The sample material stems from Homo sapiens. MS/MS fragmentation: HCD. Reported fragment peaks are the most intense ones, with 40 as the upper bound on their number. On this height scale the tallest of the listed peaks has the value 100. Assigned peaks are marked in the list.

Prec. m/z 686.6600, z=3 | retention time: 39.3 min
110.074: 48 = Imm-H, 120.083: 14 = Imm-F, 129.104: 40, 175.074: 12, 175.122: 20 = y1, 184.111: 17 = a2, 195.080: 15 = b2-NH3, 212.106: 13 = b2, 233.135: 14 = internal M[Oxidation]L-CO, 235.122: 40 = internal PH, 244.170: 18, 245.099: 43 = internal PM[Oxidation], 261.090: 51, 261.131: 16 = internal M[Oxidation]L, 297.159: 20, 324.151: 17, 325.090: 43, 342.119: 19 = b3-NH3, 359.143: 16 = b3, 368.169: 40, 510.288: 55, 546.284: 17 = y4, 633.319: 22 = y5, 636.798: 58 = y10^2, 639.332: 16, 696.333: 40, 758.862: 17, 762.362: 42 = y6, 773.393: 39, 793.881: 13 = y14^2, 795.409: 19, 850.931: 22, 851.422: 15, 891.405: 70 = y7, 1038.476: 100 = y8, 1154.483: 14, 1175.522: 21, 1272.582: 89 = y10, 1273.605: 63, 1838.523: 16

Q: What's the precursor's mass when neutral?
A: Take the m/z, subtract 1.00728, multiply what remains by 3, and you get 2056.958 Da.

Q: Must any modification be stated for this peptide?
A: Yes, namely oxidation on M3.

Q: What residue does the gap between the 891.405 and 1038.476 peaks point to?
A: Taking the difference yields 147.071, in agreement with phenylalanine (F), residue mass 147.068.

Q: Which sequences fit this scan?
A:
1. NPM[Oxidation]LAATAPHFEESWGQR	0.99

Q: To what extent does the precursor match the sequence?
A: The theoretical m/z is 686.6548, which gives an error of +7.6 ppm.